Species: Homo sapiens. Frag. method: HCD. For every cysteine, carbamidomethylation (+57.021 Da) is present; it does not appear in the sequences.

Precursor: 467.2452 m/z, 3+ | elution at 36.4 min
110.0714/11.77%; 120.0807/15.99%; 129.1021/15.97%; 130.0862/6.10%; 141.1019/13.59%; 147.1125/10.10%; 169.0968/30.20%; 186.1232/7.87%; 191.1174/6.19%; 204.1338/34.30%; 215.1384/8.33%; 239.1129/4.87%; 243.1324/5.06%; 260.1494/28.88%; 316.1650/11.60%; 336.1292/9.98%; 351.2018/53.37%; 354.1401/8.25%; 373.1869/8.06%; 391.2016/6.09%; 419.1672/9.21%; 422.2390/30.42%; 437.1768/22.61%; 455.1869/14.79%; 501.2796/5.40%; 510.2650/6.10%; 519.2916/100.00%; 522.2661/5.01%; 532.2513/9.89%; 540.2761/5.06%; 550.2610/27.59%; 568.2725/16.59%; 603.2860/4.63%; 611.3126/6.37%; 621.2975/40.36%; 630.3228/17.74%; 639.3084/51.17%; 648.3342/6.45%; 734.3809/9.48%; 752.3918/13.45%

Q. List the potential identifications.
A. ESHTLALEPAFGK (prob. 99%)

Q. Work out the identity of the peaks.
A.
m/z 147.1125: y1
m/z 204.1338: y2
m/z 351.2018: y3
m/z 422.2390: y4
m/z 519.2916: y5
m/z 260.1494: y5++
m/z 648.3342: y6
m/z 354.1401: b3
m/z 455.1869: b4
m/z 568.2725: b5
m/z 639.3084: b6
m/z 752.3918: b7
m/z 129.1021: y1-H2O
m/z 130.0862: y1-NH3
m/z 186.1232: y2-H2O
m/z 630.3228: y6-H2O
m/z 336.1292: b3-H2O
m/z 437.1768: b4-H2O
m/z 550.2610: b5-H2O
m/z 621.2975: b6-H2O
m/z 734.3809: b7-H2O
m/z 540.2761: a5
m/z 611.3126: a6
m/z 141.1019: int(PA-CO)
m/z 169.0968: int(PA)
m/z 215.1384: int(TL)
m/z 239.1129: int(HT)
m/z 243.1324: int(LE)
m/z 316.1650: int(PAF)
m/z 373.1869: int(PAFG)
m/z 110.0714: immonium H
m/z 120.0807: immonium F

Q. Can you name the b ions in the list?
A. b3, b4, b5, b6 and b7.

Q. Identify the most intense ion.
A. The signal at m/z 519.2916 is annotated y5: the last 5 residues (PAFGK), charge 1+.

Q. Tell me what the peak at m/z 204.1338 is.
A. m/z 204.1338 represents y2, namely the last 2 residues (GK), charge 1+.